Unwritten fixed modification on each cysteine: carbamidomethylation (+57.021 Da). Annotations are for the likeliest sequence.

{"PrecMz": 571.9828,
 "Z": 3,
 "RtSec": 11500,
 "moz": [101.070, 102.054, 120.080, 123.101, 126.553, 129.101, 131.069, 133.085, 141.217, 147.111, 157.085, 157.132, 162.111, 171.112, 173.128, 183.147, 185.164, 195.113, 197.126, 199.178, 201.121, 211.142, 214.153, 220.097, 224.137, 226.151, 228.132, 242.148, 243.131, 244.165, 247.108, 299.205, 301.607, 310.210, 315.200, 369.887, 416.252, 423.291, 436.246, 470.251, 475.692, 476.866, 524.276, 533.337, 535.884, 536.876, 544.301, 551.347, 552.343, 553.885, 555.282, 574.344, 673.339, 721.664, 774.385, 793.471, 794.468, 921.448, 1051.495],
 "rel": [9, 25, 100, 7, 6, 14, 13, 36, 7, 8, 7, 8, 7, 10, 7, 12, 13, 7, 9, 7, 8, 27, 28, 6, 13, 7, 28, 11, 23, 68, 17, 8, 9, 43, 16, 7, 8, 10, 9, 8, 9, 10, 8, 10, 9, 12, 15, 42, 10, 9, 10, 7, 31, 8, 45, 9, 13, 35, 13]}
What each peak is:
- y1 +K, 147.111
- y2 +P, 244.165
- y3 +A, 315.200
- y4 +T, 416.252
- y5 +Q, 544.301
- y6 +E, 673.339
- y7 +T, 774.385
- y8 +F, 921.448
- b2 +QL, 242.148
- b5 +PLV, 551.347
- b7 +IE, 793.471
- y1-H2O, 129.101
- y2-H2O, 226.151
- b2-H2O, 224.137
- b5-H2O, 533.337
- a1, 101.070
- a2, 214.153
- int LP-CO, 183.147
- int LP, 211.142
- int IE, 243.131
- int PLV, 310.210
- int LPLV, 423.291
- imm(E), 102.054
- imm(F), 120.080
Peptide: QLPLVIEFTEQTAPK
Certainty: high
Modifications: none
Formula: C79H128N18O24
Theoretical neutral mass: 1712.9349 Da
Precursor mass error: -4.8 ppm
Bond coverage: 10 of 14
Source protein: Protein disulfide-isomerase (P4HB, P07237)
Position in protein: 233-247
Organism: Homo sapiens
Neutral mass: 1712.927 Da
Order not shown by the fragments: Q1-L2, P3-V5, I6-E7

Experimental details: The sample comes from Homo sapiens. Fragmentation method: HCD.